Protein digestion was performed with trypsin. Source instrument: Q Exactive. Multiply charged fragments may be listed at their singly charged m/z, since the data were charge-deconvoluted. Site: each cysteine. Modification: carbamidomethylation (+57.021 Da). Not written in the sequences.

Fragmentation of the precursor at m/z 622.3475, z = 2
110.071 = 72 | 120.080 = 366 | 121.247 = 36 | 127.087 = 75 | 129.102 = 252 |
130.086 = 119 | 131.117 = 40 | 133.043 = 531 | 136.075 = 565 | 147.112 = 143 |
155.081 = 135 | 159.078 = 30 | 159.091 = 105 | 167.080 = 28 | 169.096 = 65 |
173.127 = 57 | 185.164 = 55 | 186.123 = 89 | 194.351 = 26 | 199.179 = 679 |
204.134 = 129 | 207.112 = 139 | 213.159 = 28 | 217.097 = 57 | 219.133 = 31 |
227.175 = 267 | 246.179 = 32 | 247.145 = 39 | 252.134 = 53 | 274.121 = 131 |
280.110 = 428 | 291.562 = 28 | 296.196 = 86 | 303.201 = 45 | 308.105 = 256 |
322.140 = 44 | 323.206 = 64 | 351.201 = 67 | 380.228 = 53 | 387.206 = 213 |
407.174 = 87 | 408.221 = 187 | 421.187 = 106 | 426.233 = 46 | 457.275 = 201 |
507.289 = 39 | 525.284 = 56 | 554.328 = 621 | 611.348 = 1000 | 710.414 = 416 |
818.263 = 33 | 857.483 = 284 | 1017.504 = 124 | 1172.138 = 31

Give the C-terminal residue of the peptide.
Residue: lysine (K).

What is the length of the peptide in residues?
Number of residues: 12.

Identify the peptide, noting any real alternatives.
ILCFVGPPGVGK
Confidence: very strong, 99%

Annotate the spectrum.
{"120.080": "imm F", "127.087": "internal GP-CO", "129.102": "y1-H2O", "130.086": "y1-NH3", "133.043": "imm C(cam)", "147.112": "y1", "155.081": "internal GP", "186.123": "y2-H2O", "199.179": "a2", "204.134": "y2", "227.175": "b2", "247.145": "internal FV", "252.134": "internal GPP", "274.121": "internal LC", "280.110": "internal CF-CO", "303.201": "y3", "308.105": "internal CF", "351.201": "internal VGPP", "387.206": "b3", "407.174": "internal CFV", "408.221": "internal PPGVG", "421.187": "internal LCF", "457.275": "y5", "554.328": "y6", "611.348": "y7", "710.414": "y8", "857.483": "y9"}